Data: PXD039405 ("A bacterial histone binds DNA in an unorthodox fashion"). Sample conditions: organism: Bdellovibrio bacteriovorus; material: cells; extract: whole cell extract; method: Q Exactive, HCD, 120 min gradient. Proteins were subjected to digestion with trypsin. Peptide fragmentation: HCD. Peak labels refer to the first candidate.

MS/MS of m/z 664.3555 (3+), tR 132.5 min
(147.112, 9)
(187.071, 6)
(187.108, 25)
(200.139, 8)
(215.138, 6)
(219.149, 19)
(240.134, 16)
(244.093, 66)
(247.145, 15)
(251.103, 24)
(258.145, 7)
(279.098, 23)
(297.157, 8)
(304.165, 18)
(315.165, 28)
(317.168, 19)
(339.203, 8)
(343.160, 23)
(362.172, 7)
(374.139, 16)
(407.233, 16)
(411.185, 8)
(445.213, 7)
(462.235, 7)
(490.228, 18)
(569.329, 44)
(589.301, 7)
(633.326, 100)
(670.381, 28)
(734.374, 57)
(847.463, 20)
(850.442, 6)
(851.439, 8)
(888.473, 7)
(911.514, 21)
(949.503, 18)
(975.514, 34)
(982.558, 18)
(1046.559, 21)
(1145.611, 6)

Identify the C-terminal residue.
Lysine, i.e. K.

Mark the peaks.
y1 at 147.112 | y3 at 407.233 | y5 at 633.326 | y5++ at 317.168 | y6 at 734.374 | y7 at 847.463 | y9 at 975.514 | y10 at 1046.559 | y11 at 1145.611 | b3 at 244.093 | b4 at 343.160 | b5 at 490.228 | b6 at 589.301 | y5-CH4SO at 569.329 | y9-CH4SO at 911.514 | y10-CH4SO at 982.558 | a4 at 315.165 | a5 at 462.235 | internal AD at 187.071 | internal SV at 187.108 | internal LT at 215.138 | internal VF-CO at 219.149 | internal GLS-H2O at 240.134 | internal VF at 247.145 | internal GLS at 258.145 | internal FVG at 304.165 | internal DVF at 362.172 | internal PEM(ox) at 374.139

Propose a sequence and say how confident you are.
GADVFVGLSVAGALTPEM(ox)LK
Certainty: 99%

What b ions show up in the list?
b3, b4, b5 and b6.

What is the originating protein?
NAD-binding malic protein (AZI86_14800, A0A150WKC2, Bdellovibrio bacteriovorus), residues 263 to 282; it is shared, with other genes numbering 3.